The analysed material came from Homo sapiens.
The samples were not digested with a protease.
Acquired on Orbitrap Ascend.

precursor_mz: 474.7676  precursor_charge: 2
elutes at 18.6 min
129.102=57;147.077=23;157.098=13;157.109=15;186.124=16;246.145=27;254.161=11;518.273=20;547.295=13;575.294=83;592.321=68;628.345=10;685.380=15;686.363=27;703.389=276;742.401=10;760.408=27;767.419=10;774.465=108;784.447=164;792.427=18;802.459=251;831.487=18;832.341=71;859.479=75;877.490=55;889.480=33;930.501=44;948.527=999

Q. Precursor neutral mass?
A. Neutral mass = 2 × (m/z − 1.00728) = 947.521 Da.

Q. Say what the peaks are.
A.
147.077 → y2
246.145 → y3
254.161 → b2
518.273 → b4
575.294 → b5
685.380 → b6-H2O
686.363 → b6-NH3
703.389 → b6
774.465 → a7
784.447 → b7-H2O
792.427 → y8
802.459 → b7
831.487 → a8
859.479 → b8
948.527 → p

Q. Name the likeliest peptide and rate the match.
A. RPYTGKVGA
Certainty: secure
Close rivals: nothing close

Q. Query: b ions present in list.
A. b2, b4, b5, b6, b7 and b8.

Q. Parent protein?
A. Alanine--tRNA ligase, cytoplasmic (AARS1, P49588), residues 277 to 285.

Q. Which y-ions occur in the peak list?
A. y2, y3 and y8.

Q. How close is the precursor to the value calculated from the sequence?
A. Computed m/z 474.7667, giving +1.9 ppm error.